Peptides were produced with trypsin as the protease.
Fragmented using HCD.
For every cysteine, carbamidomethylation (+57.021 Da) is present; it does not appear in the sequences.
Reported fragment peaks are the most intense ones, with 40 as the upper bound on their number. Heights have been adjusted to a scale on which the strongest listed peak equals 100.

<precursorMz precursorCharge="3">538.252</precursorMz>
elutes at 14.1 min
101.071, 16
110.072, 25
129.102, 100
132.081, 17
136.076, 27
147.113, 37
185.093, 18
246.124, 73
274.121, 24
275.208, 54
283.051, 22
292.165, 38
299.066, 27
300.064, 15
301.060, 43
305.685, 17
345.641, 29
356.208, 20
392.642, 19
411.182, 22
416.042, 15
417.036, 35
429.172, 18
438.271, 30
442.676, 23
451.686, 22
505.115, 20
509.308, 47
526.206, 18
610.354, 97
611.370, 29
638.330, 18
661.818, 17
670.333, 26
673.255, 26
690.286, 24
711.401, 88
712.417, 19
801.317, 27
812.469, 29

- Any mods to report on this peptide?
  Yes, modified as follows: oxidation on M5.

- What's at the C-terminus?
  Lysine, K.

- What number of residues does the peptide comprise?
  Number of residues: 13.

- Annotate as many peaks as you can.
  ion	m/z
y(1)	147.113
y(2)	275.208
y(3)	438.271
y(4)	509.308
y(5)	610.354
y(5)(2+)	305.685
y(6)	711.401
y(6)(2+)	356.208
b(2)	274.121
b(3)	411.182
b(4)	526.206
y(1)-18	129.102
y(11)-17(2+)	661.818
b(6)-17(2+)	392.642
b(7)-18(2+)	442.676
a(2)	246.124
YK internal	292.165
imm. Q	101.071
imm. H	110.072
imm. Y	136.076

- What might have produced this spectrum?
  SWHDM(+15.99)QTTTAYKK (very high)

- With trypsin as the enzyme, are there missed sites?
  1 (after K12).

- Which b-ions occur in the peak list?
  b2, b3 and b4.

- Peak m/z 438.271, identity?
  The signal at m/z 438.271 is annotated y(3): the last 3 residues (YKK), charge 1+.